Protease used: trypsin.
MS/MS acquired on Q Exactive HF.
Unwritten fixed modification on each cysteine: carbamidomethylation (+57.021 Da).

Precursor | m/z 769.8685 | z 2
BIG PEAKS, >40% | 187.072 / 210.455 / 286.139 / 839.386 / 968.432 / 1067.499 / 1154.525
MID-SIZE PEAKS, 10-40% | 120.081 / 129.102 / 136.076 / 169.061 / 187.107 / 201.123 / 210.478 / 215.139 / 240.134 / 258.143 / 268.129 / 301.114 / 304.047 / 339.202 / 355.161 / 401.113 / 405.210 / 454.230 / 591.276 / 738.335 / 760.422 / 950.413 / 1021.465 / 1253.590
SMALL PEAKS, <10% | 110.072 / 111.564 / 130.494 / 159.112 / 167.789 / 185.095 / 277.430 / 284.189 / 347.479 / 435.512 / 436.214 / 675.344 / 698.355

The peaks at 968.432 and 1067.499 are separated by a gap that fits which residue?
The observed gap, 99.067, agrees with the residue mass of valine (V), 99.068.

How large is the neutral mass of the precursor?
1537.722 Da = 2 × (m/z − 1.00728).

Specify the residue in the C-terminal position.
R (arginine).

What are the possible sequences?
EGVVSVETFADETR
Match probability: 99%
Runners-up: none found

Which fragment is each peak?
- immonium F, 120.08
- VS-CO internal, 159.11
- b2-H2O, 169.06
- b2, 187.07
- VS internal, 187.11
- a3, 258.14
- b3-H2O, 268.13
- b3, 286.14
- y3, 405.21
- b5-H2O, 454.23
- y5, 591.28
- y6, 738.34
- y7, 839.39
- y8-H2O, 950.41
- y8, 968.43
- y9, 1067.50
- y10, 1154.53
- y11, 1253.59